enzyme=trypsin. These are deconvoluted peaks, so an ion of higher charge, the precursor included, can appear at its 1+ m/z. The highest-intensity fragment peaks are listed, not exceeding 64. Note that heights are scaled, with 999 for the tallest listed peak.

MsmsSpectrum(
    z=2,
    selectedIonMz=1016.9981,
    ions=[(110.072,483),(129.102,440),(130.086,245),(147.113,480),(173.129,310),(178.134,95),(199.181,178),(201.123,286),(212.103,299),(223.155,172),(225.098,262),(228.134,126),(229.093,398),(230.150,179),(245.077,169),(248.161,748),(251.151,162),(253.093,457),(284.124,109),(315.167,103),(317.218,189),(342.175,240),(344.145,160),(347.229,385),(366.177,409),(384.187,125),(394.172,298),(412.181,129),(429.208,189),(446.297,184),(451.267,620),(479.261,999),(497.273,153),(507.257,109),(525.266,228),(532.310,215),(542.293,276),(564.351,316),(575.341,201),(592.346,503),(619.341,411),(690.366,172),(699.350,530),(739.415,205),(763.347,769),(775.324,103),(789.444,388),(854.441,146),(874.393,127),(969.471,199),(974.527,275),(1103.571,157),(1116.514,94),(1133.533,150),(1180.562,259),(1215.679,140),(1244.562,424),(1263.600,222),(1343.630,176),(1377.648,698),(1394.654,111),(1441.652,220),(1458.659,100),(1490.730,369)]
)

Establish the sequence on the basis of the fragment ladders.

From precursor m/z 1016.9981 and charge 2+, the neutral mass comes to 2031.982 Da.

y-ion series, C-terminus onward, starting at 19.018 (water plus a proton):
y1 147.113: +128.095 = K
y2 248.161: +101.048 = T
y3 347.229: +99.068 = V
y4 446.297: +99.068 = V
y5 575.341: +129.044 = E
y6 690.366: +115.025 = D
y7 789.444: +99.078 = V
y? 1441.652: +652.208 = an unassigned stretch
Going from the last y ion to the whole peptide (MH+): 591.34 = an unassigned stretch

We read the b series from the N-terminus, starting from a proton (1.007):
b? 479.261: +478.254 = an unassigned stretch
b? 592.346: +113.085 = L/I
b? 739.415: +147.069 = F
b? 854.441: +115.026 = D
b? 969.471: +115.030 = D
b? 1116.514: +147.043 = M(+15.99)
b? 1244.562: +128.048 = Q
b? 1343.630: +99.068 = V
b? 1458.659: +115.029 = D

Sequence with mass gaps: <gap 478.254>LFDDM[Oxidation]QVDEVVTK. Mass does not tell L from I, so L stands for either.

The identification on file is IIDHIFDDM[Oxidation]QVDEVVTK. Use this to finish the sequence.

The gap of 478.254 is IIDH, calculated 478.254.
Peptide mass: 2031.982 Da (calculated).

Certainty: 0.99
Fragment ions: 147.113: y_1; 248.161: y_2; 347.229: y_3; 446.297: y_4; 575.341: y_5; 690.366: y_6; 789.444: y_7; 1441.652: y_12; 479.261: b_4; 592.346: b_5; 739.415: b_6; 854.441: b_7; 969.471: b_8; 1116.514: b_9; 1244.562: b_10; 1343.630: b_11; 1458.659: b_12; 129.102: y_1-H2O; 130.086: y_1-NH3; 230.150: y_2-H2O; 1377.648: y_12-CH4SO; 1490.730: y_13-CH4SO; 1180.562: b_10-CH4SO; 1394.654: b_12-CH4SO; 199.181: a_2; 451.267: a_4; 564.351: a_5; 344.145: internal VDE; 366.177: internal IDH; 110.072: imm. H